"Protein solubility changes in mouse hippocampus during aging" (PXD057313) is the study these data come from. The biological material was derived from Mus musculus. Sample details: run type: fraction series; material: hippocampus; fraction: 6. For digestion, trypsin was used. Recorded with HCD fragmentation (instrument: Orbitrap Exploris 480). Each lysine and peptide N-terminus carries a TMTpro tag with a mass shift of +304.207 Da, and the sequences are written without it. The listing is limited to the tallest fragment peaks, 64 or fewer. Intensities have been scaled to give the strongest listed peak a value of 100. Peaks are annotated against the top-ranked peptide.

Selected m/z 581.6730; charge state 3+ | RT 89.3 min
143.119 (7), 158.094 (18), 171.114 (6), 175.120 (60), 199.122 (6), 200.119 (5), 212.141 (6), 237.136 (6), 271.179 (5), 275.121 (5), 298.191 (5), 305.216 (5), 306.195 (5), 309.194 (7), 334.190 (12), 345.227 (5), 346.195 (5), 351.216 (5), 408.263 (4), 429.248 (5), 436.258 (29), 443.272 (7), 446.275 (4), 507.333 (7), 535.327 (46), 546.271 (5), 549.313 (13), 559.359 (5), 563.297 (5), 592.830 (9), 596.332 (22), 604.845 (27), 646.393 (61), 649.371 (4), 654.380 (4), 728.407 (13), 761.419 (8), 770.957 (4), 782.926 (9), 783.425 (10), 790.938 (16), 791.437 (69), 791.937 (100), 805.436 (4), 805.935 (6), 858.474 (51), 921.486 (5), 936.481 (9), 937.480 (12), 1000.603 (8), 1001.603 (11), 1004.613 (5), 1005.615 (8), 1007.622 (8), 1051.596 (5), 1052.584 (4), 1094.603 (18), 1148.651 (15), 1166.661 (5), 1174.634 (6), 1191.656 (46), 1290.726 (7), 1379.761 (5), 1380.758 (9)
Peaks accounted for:
y(1)	175.120
y(3)	345.227
y(4)	446.275
y(5)	559.359
y(6)	646.393
y(7)	761.419
y(8)	858.474
y(11)++	604.845
y(12)++	654.380
b(1)	436.258
b(2)	535.327
b(5)++	443.272
b(7)++	549.313
b(8)++	592.830
b(9)++	649.371
b(11)++	728.407
y(1)-NH3	158.094
y(2)-NH3	271.179
y(4)-NH3	429.248
y(10)-NH3	1094.603
y(11)-NH3	1191.656
y(11)-NH3++	596.332
y(12)-NH3	1290.726
a(1)	408.263
a(2)	507.333
int. GL-CO	143.119
int. GL	171.114
int. PPR	351.216
int. PPRPD	563.297
cleaved tag	305.216
Possible sequences:
  MVPPRPDSLTGLR - 0.99
Elemental formula: C70[13C]7H132N20[15N]2O21S
Monoisotopic mass: 1741.9834 Da
Precursor mass error: +7.9 ppm
Matched intensity: 56%
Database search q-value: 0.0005
Source protein: Plakophilin-4 (Pkp4, Q68FH0)
Taxon: Mus musculus
Measured neutral mass: 1741.997 Da
Order taken from the database: P3-R5